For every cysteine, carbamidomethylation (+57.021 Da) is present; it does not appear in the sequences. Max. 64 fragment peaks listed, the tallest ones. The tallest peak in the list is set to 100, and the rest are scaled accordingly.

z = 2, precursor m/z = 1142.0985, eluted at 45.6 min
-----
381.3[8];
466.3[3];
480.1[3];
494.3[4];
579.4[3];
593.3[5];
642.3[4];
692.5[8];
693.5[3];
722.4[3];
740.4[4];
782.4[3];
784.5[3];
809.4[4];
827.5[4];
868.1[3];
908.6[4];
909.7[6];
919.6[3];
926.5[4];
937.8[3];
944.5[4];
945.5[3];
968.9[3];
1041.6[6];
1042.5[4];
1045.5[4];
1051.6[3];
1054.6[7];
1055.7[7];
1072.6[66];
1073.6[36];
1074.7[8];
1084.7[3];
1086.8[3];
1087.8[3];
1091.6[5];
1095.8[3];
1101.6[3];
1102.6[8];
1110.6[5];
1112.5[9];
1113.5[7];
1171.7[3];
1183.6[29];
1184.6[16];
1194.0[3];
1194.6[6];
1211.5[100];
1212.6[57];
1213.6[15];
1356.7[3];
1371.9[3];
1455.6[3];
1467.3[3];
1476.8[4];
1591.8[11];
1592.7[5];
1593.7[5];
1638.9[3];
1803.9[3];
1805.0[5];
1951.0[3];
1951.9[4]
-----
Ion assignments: 579.4 y_5, 692.5 y_6, 1072.6 y_10, 1171.7 y_11, 642.3 b_5, 784.5 b_7, 1041.6 b_9, 1112.5 b_10, 1211.5 b_11, 1476.8 b_14, 1591.8 b_15, 1803.9 b_17, 1951.0 b_18, 1054.6 y_10-18, 1194.6 b_11-17, 1183.6 a_11, 693.5 y_6 isotope, 1042.5 b_9 isotope, 1073.6 y_10 isotope, 1113.5 b_10 isotope, 1212.6 b_11 isotope, 1592.7 b_15 isotope, 1951.9 b_18 isotope
Call: RDQLEAAQEAVPPADIVFSVK, probability 0.99
PTMs: none; Formula: C101H163N27O33; Theoretical neutral mass: 2282.1907 Da; Precursor error: -3.6 ppm; Bonds covered: 10 of 20; From protein: Chondroitin sulfate proteoglycan 4 (CSPG4, Q6UVK1); Protein positions: 1259-1279; Observed mass: 2282.182 Da

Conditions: Sample species: Homo sapiens. The study asks whether senescent human endometrial stromal cells transmit senescence to young cells through secreted factors. Conditioned media from young control cells and from H2O2-induced senescent cells were compared by shotgun secretome proteomics. Sample conditions: strain: endometrial stromal cells from menstrual blood; material: conditioned medium (secretome); treatment: untreated (young control); medium: serum-free DMEM/F12, 16 h conditioning. Proteins were proteolysed with trypsin. Instrument of acquisition: LTQ Orbitrap Velos. Low-resolution MS/MS; allow 0.5 m/z on fragment masses.